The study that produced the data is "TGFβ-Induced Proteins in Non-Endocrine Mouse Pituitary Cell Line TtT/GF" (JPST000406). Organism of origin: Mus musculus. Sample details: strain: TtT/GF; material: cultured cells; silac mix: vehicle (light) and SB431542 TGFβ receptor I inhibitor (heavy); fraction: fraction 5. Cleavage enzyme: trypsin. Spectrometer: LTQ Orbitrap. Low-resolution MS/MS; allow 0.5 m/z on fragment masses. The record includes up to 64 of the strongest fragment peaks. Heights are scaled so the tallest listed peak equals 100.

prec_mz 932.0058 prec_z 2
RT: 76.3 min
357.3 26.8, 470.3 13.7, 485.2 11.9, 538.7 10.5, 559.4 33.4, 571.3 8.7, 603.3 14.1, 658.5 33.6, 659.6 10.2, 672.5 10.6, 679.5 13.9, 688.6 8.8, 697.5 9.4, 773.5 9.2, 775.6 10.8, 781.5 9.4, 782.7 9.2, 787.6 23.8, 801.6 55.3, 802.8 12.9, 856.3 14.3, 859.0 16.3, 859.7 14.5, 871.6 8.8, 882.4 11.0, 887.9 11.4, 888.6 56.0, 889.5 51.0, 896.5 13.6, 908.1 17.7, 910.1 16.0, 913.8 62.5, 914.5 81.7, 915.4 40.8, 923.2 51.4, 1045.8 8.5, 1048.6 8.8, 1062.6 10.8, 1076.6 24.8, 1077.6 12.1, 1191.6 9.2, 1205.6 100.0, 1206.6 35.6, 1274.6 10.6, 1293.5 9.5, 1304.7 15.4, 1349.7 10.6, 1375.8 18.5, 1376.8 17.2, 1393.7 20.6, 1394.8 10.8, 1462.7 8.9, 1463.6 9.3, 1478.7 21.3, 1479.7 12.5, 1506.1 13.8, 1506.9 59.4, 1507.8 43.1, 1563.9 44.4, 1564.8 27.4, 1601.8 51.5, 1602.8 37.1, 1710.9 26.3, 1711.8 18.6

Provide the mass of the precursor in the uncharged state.
Using (m/z − 1.00728) × 2, the mass is 1861.997 Da.

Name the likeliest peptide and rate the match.
VR[+6.0201]PAELEQFESTIGFK[+6.0201] [0.99]

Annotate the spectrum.
y3+ 357.3; y4+ 470.3; b5+ 559.4; y5+ 571.3; y6+ 658.5; y6+ 13C 659.6; b6+ 672.5; b12++ 697.5; a7+ or b14-H2O++ 773.5; y7+ 787.6; b7+ or y14++ 801.6; precursor-H2O++ 923.2; a9+ 1048.6; y9+ 1062.6; b9+ 1076.6; b9+ 13C 1077.6; y10+ 1191.6; b10+ 1205.6; b10+ 13C 1206.6; y11+ 1304.7; b12-H2O+ 1375.8; b12+ 1393.7; b12+ 13C 1394.8; b13+ 1506.9; b13+ 13C 1507.8; b14+ 1563.9; b14+ 13C 1564.8; y14+ 1601.8; y14+ 13C 1602.8; b15+ 1710.9; b15+ 13C 1711.8

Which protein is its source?
Band 4.1-like protein 2 (Epb41l2, O70318), residues 452 to 467.

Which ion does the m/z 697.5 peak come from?
The peak at m/z 697.5 belongs to b12++, i.e. the first 12 residues (VRPAELEQFEST), charge 2+.